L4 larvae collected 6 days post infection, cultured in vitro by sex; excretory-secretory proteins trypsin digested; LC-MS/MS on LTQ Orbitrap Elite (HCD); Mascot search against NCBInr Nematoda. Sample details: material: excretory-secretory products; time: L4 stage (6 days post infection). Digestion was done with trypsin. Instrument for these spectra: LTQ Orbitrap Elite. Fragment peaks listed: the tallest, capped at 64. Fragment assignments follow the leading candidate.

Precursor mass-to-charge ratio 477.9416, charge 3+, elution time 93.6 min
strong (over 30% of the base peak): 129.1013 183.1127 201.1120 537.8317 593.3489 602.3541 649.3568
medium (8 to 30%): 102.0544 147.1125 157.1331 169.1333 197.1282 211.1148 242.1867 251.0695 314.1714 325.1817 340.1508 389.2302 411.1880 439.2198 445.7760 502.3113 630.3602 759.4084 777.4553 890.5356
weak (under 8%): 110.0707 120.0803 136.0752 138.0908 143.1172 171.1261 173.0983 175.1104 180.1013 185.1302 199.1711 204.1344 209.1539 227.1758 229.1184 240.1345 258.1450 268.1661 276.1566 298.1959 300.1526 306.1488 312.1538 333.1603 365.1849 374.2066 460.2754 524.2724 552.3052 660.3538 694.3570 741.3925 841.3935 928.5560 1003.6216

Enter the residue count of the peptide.
Residues: 12.

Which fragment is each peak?
102.0544 [a1], 129.1013 [y1-18], 136.0752 [imm(Y)], 147.1125 [y1], 157.1331 [int. AI-28], 185.1302 [int. AI], 227.1758 [int. IL], 229.1184 [b2], 242.1867 [int. LK], 258.1450 [y2-18], 276.1566 [y2], 314.1714 [int. EAI], 325.1817 [y5^2], 340.1508 [b3-18], 374.2066 [int. PIY], 389.2302 [y6^2], 411.1880 [b4-18], 439.2198 [y3], 445.7760 [y7^2], 502.3113 [y8^2], 524.2724 [b5-18], 537.8317 [y9^2], 552.3052 [y4], 593.3489 [y10-18^2], 602.3541 [y10^2], 649.3568 [y5], 777.4553 [y6], 890.5356 [y7], 1003.6216 [y8]

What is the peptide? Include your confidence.
EVEAILKPIYEK (very strong)